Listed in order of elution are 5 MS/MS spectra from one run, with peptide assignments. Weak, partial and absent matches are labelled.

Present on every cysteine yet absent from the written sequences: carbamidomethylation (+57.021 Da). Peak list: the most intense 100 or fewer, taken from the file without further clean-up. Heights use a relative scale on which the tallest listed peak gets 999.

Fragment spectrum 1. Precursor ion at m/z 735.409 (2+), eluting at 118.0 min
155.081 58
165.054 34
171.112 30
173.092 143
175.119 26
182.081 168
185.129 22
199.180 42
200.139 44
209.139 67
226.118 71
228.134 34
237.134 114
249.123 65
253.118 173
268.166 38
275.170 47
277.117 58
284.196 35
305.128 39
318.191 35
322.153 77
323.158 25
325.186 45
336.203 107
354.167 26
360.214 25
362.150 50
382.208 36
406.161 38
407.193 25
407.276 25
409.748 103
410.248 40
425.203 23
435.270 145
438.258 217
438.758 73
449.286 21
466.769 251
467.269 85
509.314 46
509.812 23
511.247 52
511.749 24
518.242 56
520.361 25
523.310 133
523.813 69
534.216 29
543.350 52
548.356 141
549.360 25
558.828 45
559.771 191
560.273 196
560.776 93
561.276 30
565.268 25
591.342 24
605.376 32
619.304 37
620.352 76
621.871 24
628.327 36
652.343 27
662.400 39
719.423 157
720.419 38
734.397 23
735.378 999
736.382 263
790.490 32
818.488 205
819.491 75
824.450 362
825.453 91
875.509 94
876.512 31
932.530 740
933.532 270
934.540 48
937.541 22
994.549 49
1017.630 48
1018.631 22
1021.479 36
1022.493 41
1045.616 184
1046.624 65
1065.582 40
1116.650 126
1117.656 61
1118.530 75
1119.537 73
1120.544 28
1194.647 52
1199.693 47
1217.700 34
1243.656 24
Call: HVVVIGGGVGGIATAY
Estimated probability: 0.99
Also possible: none close
PTMs: none; Taxon: Aquifex aeolicus
Marked peaks:
155.081	internal-AT-H2O
171.112	internal-IG
173.092	internal-AT
182.081	y1+
185.129	internal-IA
209.139	a2+
228.134	internal-IGG
237.134	b2+
253.118	y2+
318.191	b3-H2O+
336.203	b3+
354.167	y3+
360.214	b8++
407.193	y4-H2O+
407.276	a4+
409.748	b9++
410.248	b9++ isotope
425.203	y4+
435.270	b4+
438.258	b10++
438.758	b10++ isotope
466.769	b11++
467.269	b11++ isotope
520.361	a5+
523.310	b12++
523.813	b12++ isotope
548.356	b5+
549.360	b5+ isotope
558.828	b13++
605.376	b6+
662.400	b7+
719.423	b8+
790.490	a9+
818.488	b9+
819.491	b9+ isotope
875.509	b10+
876.512	b10+ isotope
932.530	b11+
933.532	b11+ isotope
934.540	b11+ 2nd isotope
1045.616	b12+
1046.624	b12+ isotope
1116.650	b13+
1117.656	b13+ isotope
1199.693	b14-H2O+
1217.700	b14+

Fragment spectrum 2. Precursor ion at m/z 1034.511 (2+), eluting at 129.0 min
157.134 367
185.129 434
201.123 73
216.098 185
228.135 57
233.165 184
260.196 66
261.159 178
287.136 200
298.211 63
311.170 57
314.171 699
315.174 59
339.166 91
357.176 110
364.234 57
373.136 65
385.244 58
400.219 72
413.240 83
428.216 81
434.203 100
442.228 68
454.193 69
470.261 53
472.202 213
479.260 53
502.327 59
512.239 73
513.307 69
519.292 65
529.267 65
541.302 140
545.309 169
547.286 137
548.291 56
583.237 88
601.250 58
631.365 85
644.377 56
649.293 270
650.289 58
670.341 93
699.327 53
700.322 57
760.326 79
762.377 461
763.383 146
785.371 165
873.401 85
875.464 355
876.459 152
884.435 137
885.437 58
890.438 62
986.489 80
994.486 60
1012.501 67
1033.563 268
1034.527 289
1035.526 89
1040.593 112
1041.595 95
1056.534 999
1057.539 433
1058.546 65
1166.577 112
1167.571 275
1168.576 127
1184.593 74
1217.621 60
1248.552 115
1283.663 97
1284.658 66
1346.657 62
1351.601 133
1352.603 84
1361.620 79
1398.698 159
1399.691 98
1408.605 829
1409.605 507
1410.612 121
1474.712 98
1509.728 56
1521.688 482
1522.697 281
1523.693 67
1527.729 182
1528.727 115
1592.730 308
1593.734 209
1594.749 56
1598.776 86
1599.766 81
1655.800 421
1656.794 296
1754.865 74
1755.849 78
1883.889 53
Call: AIEVGAEDVQPGEEVHIIY
Estimated probability: 0.99
Also possible: none close
PTMs: none; Taxon: Aquifex aeolicus
Marked peaks:
157.134	a2+
185.129	b2+
228.135	internal-VQ
314.171	b3+
315.174	b3+ isotope
357.176	internal-EVGA
364.234	internal-HII
373.136	internal-GAED
385.244	a4+
413.240	b4+
470.261	b5+
472.202	internal-EDVQ
479.260	internal-EVHI
512.239	internal-PGEEV
513.307	a6+
541.302	b6+
545.309	y4+
644.377	y5+
649.293	internal-PGEEVH
670.341	b7+
785.371	b8+
884.435	b9+
885.437	b9+ isotope
994.486	b10-H2O+
1012.501	b10+
1056.534	y9+
1057.539	y9+ isotope
1058.546	y9+ 2nd isotope
1166.577	b12+
1167.571	y10-NH3+
1168.576	y10-NH3+ isotope
1184.593	y10+
1283.663	y11+
1284.658	y11+ isotope
1398.698	y12+
1399.691	y12+ isotope
1509.728	y13-H2O+
1527.729	y13+
1528.727	y13+ isotope
1598.776	y14+
1599.766	y14+ isotope
1655.800	y15+
1656.794	y15+ isotope
1754.865	y16+
1883.889	y17+

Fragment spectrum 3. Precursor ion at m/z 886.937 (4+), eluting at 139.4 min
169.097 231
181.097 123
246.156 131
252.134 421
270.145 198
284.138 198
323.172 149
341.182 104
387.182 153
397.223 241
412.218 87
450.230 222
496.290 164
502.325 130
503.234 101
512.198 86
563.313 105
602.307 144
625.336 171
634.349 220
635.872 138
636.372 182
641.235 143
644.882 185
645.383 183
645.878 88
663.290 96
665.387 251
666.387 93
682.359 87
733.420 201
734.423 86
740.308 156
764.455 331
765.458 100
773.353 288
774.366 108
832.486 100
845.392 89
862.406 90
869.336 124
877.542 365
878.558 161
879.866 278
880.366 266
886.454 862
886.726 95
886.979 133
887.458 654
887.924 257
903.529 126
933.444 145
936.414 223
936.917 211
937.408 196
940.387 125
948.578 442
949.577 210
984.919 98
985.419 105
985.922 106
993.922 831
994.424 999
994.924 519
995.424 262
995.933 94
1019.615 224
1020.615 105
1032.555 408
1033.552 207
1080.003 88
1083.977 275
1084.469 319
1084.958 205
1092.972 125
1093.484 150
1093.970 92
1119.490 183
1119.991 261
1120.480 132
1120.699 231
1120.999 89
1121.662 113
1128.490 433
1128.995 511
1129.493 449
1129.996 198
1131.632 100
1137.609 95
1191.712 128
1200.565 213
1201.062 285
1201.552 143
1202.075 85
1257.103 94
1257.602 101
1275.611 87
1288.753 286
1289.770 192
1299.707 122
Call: IDHHVGGEFYGMHDYIDPTAPATAALVYEIIK with an M+1 precursor
Estimated probability: 0.99
Also possible: none close
PTMs: none; Taxon: Aquifex aeolicus
Marked peaks:
169.097	internal-AP
252.134	internal-PTA-H2O
270.145	internal-PTA
341.182	internal-TAPA
412.218	internal-PATAA
502.325	y4+
503.234	b4+
602.307	b5+
635.872	y12-H2O++
636.372	y12-NH3++
644.882	y12++
645.383	y12++ isotope
663.290	b12-H2O++
665.387	y5+
666.387	y5+ isotope
764.455	y6+
765.458	y6+ isotope
845.392	b8+
877.542	y7+
879.866	b15++
880.366	b15++ isotope
936.414	b16++
936.917	b16++ isotope
948.578	y8+
949.577	y8+ isotope
984.919	b17-H2O++
985.419	b17-H2O++ isotope
985.922	b17-H2O++ 2nd isotope
993.922	b17++
994.424	b17++ isotope
994.924	b17++ 2nd isotope
995.424	b17++ 3rd isotope
1019.615	y9+
1020.615	y9+ isotope
1032.555	y19++
1083.977	b19-H2O++
1092.972	b19++
1119.490	b20-H2O++
1119.991	b20-H2O++ isotope
1128.490	b20++
1128.995	b20++ isotope
1129.493	b20++ 2nd isotope
1129.996	b20++ 3rd isotope
1191.712	y11+
1288.753	y12+

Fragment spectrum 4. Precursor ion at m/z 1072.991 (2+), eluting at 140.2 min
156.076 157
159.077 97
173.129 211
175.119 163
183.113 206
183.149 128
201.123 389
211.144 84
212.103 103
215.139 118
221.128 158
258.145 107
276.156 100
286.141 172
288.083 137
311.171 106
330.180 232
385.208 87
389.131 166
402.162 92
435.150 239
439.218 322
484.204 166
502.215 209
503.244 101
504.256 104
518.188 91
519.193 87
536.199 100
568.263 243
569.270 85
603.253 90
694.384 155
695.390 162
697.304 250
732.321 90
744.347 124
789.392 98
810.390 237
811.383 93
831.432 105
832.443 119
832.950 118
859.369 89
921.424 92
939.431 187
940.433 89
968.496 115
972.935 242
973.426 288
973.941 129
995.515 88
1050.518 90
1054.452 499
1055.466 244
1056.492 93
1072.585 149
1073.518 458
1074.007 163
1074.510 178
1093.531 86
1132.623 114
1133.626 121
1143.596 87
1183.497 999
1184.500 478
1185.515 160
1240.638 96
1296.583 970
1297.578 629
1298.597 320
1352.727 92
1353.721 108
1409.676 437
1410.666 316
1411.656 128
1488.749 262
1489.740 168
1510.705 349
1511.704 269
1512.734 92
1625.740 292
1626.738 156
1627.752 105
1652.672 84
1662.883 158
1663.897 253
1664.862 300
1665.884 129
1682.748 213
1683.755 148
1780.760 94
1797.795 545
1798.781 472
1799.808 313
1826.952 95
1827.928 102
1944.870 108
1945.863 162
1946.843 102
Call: VTFN[Deamidated]GDTLLEDELEEYEK
Estimated probability: 0.90
Also possible: none close
PTMs: deamidation on N4; Taxon: Aquifex aeolicus
Marked peaks:
173.129	a2+
183.113	b2-H2O+
201.123	b2+
215.139	internal-TL
258.145	y2-H2O+
276.156	y2+
288.083	internal-N[Deamidated]GD
330.180	b3-H2O+
389.131	internal-N[Deamidated]GDT
435.150	internal-FN[Deamidated]GD
439.218	y3+
568.263	y4+
569.270	y4+ isotope
697.304	y5+
810.390	y6+
921.424	y7-H2O+
939.431	y7+
940.433	y7+ isotope
972.935	y16++
1054.452	y8+
1183.497	y9+
1184.500	y9+ isotope
1296.583	y10+
1297.578	y10+ isotope
1409.676	y11+
1510.705	y12+
1511.704	y12+ isotope
1625.740	y13+
1626.738	y13+ isotope
1627.752	y13+ 2nd isotope
1682.748	y14+
1683.755	y14+ isotope
1780.760	y15-NH3+
1797.795	y15+
1944.870	y16+
1945.863	y16+ isotope

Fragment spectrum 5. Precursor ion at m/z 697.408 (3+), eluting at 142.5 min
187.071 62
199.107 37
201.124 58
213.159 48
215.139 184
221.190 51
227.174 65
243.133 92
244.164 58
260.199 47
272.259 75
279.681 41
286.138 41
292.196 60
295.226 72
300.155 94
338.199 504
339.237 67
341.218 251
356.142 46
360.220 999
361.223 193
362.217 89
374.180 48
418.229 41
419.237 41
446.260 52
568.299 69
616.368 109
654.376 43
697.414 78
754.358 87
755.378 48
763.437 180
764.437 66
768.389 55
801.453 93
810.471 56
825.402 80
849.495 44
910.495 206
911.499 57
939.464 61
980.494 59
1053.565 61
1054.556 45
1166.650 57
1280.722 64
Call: TPLTPLMLGEILLEAGVPPK with an M+1 precursor
Estimated probability: 0.70
Also possible: none close
Marked peaks:
199.107	b2+
244.164	y2+
341.218	y3+
810.471	y8+
849.495	b8-H2O+
1053.565	b10+
1166.650	b11+

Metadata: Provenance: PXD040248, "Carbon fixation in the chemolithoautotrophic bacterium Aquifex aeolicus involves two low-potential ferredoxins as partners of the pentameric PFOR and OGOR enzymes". The origin of the sample is Aquifex aeolicus. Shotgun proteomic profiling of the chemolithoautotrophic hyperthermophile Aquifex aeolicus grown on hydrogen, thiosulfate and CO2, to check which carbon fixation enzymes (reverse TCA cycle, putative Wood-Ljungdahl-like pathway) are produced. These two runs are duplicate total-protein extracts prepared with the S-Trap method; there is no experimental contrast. Sample details: strain: VF5; material: cells; medium: SME mineral medium with thiosulfate under H2/CO2; time: late exponential phase; extract: total protein extract (5% SDS), S-Trap digestion. The proteins underwent trypsin digestion. Acquisition details: instrument Q Exactive, fragmentation HCD.